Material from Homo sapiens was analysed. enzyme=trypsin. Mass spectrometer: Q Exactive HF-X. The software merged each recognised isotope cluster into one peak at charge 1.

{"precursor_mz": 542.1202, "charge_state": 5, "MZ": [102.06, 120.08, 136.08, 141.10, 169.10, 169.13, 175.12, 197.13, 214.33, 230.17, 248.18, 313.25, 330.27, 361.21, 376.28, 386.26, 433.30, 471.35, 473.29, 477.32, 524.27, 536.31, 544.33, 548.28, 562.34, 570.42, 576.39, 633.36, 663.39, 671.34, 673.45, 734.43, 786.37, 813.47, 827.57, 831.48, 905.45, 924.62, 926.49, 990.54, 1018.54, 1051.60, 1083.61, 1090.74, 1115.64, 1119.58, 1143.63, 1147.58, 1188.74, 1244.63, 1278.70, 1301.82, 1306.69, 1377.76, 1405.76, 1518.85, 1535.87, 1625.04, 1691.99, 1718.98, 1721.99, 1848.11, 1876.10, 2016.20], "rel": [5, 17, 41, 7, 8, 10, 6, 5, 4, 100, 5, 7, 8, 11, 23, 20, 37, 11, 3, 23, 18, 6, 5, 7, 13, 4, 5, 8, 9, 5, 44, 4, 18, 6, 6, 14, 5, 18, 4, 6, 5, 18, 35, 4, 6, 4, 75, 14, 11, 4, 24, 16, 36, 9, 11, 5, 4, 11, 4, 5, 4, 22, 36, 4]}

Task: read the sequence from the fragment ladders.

Neutral precursor mass: 2705.565 Da, from m/z 542.1202 at charge 5+.

In the y series, reading runs from the C-terminus and begins at water plus a proton (19.018):
y1 376.28: +357.26 = K(+229.16)
y2 433.30: +57.02 = G
y3 562.34: +129.04 = E
y4 663.39: +101.05 = T
y5 734.43: +71.04 = A
y6 831.48: +97.05 = P
y7 1188.74: +357.26 = K(+229.16)
y8 1301.82: +113.08 = L/I
Interval from the last y ion to the full peptide (MH+): 1404.75 = residues left unassigned

From a start of one proton (1.007), the b ions read from the N-terminal end:
b1 361.21: +360.20 = M with the terminal +229.16
b2 524.27: +163.06 = Y
b3 671.34: +147.07 = F
b4 786.37: +115.03 = D
b5 1143.63: +357.26 = K(+229.16)
b6 1306.69: +163.06 = Y
b7 1405.76: +99.07 = V
b8 1518.85: +113.09 = L/I
b9 1876.10: +357.25 = K(+229.16)

Assigned peptide [TMT6plex]-MYFDK[TMT6plex]YVLK[TMT6plex]PATEGK[TMT6plex], theoretical mass 2705.564 Da. Telling L from I takes more than these masses.

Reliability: secure
Ions assigned: immonium E (102.06); immonium F (120.08); immonium Y (136.08); internal-PA-CO (141.10); internal-PA (169.10); intact tag (230.17); b1 (361.21); y1 (376.28); y2 (433.30); internal-LK[TMT6plex] (471.35); internal-DK[TMT6plex] (473.29); b2 (524.27); y3-H2O (544.33); y3 (562.34); internal-VLK[TMT6plex] (570.42); y4 (663.39); b3 (671.34); y5 (734.43); b4 (786.37); y6-H2O (813.47); y6 (831.48); a5 (1115.64); b5 (1143.63); y7 (1188.74); a6 (1278.70); y8 (1301.82); b6 (1306.69); a7 (1377.76); b7 (1405.76); b8 (1518.85); a9 (1848.11); b9 (1876.10)